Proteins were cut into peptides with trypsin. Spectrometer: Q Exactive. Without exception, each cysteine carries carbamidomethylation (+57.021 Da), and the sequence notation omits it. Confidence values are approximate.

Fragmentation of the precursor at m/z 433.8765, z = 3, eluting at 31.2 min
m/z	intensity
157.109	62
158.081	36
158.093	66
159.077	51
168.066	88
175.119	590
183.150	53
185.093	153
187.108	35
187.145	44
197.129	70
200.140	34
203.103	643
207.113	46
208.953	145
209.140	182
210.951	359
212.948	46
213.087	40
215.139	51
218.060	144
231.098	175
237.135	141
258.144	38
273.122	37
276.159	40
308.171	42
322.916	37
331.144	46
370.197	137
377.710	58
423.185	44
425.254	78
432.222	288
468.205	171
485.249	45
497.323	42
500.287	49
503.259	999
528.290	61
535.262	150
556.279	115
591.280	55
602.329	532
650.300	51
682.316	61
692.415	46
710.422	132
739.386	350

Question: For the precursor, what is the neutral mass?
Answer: Evaluating 3 × (m/z − 1.00728) gives 1298.608 Da.

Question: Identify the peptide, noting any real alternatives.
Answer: TECGIHVAGAER (99%)

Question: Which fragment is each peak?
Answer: 157.11 y1-H2O, 158.09 y1-NH3, 175.12 y1, 203.10 a2, 209.14 HV-CO internal, 213.09 b2-H2O, 218.06 CG internal, 231.10 b2, 237.14 HV internal, 308.17 GIH internal, 331.14 CGI internal, 370.20 y7²⁺, 432.22 y4, 468.21 CGIH internal, 485.25 y5-H2O, 503.26 y5, 535.26 y10²⁺, 602.33 y6, 739.39 y7

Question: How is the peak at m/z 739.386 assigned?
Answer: m/z: 739.386 | Ion: y7 | Description: the last 7 residues (HVAGAER), charge 1+

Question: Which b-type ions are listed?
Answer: b2.